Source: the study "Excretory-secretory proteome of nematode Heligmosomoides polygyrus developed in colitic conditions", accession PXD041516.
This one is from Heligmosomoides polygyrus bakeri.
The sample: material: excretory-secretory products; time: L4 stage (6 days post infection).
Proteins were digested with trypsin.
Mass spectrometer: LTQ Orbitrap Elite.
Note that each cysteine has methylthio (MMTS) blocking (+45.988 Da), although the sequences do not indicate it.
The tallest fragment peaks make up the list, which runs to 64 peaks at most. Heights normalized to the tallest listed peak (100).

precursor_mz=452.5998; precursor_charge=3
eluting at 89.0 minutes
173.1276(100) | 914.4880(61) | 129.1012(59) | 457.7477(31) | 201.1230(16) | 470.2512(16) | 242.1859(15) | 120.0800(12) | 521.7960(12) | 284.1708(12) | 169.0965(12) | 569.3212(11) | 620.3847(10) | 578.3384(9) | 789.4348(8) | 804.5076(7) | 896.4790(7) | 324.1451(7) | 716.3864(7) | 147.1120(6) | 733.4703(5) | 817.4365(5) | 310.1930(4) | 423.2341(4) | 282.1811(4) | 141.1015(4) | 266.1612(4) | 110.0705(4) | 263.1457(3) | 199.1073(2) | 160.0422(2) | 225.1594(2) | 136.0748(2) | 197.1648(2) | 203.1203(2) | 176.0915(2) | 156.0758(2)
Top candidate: SILKPTFVWHK
Match probability: 99%
Share of listed intensity explained: 84% | Bond coverage: 9 of 10 | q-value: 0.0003 | Residues whose order the peaks leave open: S1-I2
Annotated peaks:
- 147.1120: y1
- 284.1708: y2
- 470.2512: y3
- 569.3212: y4
- 716.3864: y5
- 817.4365: y6
- 914.4880: y7
- 457.7477: y7^2+
- 521.7960: y8^2+
- 578.3384: y9^2+
- 201.1230: b2
- 129.1012: y1-H2O
- 266.1612: y2-H2O
- 896.4790: y7-H2O
- 173.1276: a2
- 199.1073: int. PT
- 242.1859: int. LK
- 324.1451: int. WH
- 110.0705: immonium H
- 120.0800: immonium F